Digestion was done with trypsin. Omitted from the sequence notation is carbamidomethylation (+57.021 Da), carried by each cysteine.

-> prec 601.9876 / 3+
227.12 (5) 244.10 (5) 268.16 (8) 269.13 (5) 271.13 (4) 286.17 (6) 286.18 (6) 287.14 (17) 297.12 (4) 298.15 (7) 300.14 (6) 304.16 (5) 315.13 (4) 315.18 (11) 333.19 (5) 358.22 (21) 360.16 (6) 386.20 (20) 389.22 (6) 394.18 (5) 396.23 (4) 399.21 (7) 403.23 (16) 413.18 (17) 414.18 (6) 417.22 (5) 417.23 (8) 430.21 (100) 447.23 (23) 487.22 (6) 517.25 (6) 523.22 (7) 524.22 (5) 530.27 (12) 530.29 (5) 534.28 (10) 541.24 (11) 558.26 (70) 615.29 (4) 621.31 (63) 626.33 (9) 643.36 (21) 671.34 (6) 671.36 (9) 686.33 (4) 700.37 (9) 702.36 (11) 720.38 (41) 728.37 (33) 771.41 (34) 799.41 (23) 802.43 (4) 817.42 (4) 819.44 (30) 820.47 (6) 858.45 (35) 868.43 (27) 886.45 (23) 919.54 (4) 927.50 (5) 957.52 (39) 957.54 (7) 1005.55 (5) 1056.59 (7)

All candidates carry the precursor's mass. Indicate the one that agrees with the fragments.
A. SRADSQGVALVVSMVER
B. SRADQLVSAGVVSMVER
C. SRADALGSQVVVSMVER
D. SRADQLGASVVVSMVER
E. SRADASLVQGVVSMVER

D = SRADQLGASVVVSMVER. For the b and y ions, the match counts are 8 for A, 10 for B, 10 for C, 14 for D and 8 for E.

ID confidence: confident
Annotated peaks:
227.12 → b2-NH3
244.10 → internal DQ
287.14 → y2-NH3
298.15 → b3-NH3
304.16 → y2
315.13 → internal ADQ
315.18 → b3
386.20 → y3-NH3
403.23 → y3
413.18 → b4-NH3
417.22 → internal VVSM
430.21 → b4
517.25 → y4-NH3
530.27 → a5
534.28 → y4
541.24 → b5-NH3
558.26 → b5
621.31 → y5
643.36 → a6
671.34 → b6
702.36 → y6-H2O
720.38 → y6
728.37 → b7
771.41 → a8
799.41 → b8
802.43 → y7-NH3
819.44 → y7
858.45 → a9
868.43 → b9-H2O
886.45 → b9
1005.55 → y9